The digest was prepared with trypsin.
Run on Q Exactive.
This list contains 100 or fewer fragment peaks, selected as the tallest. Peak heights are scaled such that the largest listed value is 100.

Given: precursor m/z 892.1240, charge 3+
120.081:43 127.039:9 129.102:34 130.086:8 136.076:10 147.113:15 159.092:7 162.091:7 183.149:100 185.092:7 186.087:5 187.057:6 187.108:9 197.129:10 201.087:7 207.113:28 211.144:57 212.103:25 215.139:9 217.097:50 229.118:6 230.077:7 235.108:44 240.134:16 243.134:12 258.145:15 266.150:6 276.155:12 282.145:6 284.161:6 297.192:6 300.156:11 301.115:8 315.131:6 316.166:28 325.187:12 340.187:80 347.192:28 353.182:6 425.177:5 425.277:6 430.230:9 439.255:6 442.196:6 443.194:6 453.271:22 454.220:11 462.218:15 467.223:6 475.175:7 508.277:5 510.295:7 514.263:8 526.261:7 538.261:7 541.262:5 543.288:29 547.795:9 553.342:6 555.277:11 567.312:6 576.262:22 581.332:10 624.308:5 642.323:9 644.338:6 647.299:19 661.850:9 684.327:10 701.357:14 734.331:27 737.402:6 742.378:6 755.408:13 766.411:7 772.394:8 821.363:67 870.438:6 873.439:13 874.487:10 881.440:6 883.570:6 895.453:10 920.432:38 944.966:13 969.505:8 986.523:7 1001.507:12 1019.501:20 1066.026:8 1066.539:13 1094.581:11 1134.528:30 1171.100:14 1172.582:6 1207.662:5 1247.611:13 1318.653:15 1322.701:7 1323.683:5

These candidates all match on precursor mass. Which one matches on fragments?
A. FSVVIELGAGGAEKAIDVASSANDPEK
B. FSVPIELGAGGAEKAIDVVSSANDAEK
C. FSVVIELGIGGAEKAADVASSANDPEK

(B)
Count the b and y ions that match: 5 for A, 19 for B and 5 for C.

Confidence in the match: 99%
Peak identities:
ion	m/z
Imm-F	120.08
y1-H2O	129.10
y1-NH3	130.09
y1	147.11
internal PI-CO	183.15
internal AN	186.09
internal SV	187.11
internal VP	197.13
internal AE	201.09
a2	207.11
internal PI	211.14
internal IE-CO	215.14
b2-H2O	217.10
internal ID	229.12
internal ND	230.08
b2	235.11
internal IE	243.13
y2-H2O	258.15
internal SVP-H2O	266.15
y2	276.16
internal ELG-H2O	282.15
internal SVP	284.16
internal ELG	300.16
internal AND	301.12
internal GGAE	315.13
b3-H2O	316.17
internal PIE	340.19
y3	347.19
internal VPIE	439.26
internal PIEL	453.27
y4	462.22
internal PIELG	510.30
y5	576.26
internal PIELGA	581.33
y12^2	624.31
y6	647.30
y7	734.33
y8	821.36
y9	920.43
y20^2	944.97
y21^2	1001.51
y10	1019.50
y22^2	1066.03
y11	1134.53
y24^2	1171.10
y12	1247.61
y13	1318.65